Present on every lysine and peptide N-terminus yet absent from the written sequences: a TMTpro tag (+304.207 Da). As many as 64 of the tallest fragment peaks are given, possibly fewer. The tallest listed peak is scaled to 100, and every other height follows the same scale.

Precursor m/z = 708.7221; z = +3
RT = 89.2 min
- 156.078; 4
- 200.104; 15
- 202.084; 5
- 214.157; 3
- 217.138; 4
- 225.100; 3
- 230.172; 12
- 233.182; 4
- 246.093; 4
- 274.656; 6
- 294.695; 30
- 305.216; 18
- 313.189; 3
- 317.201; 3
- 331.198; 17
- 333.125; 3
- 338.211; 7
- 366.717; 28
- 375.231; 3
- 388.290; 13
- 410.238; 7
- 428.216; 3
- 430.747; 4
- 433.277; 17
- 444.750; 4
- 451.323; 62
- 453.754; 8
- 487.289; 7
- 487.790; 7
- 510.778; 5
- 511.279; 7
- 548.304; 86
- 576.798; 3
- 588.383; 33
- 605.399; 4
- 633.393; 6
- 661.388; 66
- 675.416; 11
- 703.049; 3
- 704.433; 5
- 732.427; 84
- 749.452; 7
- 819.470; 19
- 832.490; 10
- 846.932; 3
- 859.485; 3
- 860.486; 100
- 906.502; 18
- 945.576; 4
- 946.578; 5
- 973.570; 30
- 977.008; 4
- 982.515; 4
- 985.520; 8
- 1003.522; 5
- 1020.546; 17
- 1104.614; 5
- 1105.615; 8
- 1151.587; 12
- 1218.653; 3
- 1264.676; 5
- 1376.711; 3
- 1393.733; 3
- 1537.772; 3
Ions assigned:
int. AQ: 200.104
int. NS: 202.084
int. SH: 225.100
int. MN: 246.093
y2^2: 294.695
cleaved tag: 305.216
int. LAQ: 313.189
int. MNS: 333.125
y3^2: 338.211
y5^2: 410.238
int. DLAQ: 428.216
b1: 433.277
y6-H2O^2: 444.750
y1: 451.323
y6^2: 453.754
y7^2: 510.778
b2: 548.304
y2: 588.383
a3: 633.393
b3: 661.388
y3: 675.416
p-NH3^3: 703.049
a4: 704.433
b4: 732.427
y5: 819.470
a5: 832.490
b5: 860.486
y6: 906.502
a6: 945.576
b6: 973.570
y7-NH3: 1003.522
y7: 1020.546
b7: 1104.614
y8: 1151.587
b8: 1218.653
y9: 1264.676
Sequence: QDLAQLMNSSGSHK
ID confidence: probable
Next best: QDLAQLMNSGSSHK (unlikely)
These differ by one swap of neighbours.
Monoisotopic mass: 2123.1290 Da
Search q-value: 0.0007
Organism: Mus musculus

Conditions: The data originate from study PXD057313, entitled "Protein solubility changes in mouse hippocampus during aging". Taxonomy: Mus musculus. The study examines how protein solubility changes in the mouse hippocampus during aging, profiling soluble and insoluble protein fractions. Samples from different ages and fractions were labelled with 18-plex TMT, pooled, and fractionated by basic pH reverse phase chromatography, so each run holds all conditions. Hippocampal tissue fractions run on short gels, in-gel trypsin digestion, TMT18-plex labelling, pooled, basic pH RP fractionation, nano C18 90 min gradient LC-MS/MS on Orbitrap Exploris 480, data-dependent HCD. Experimental condition: run type: fraction series; material: hippocampus; fraction: 8. Protease used: trypsin. Data were collected with HCD fragmentation on Orbitrap Exploris 480.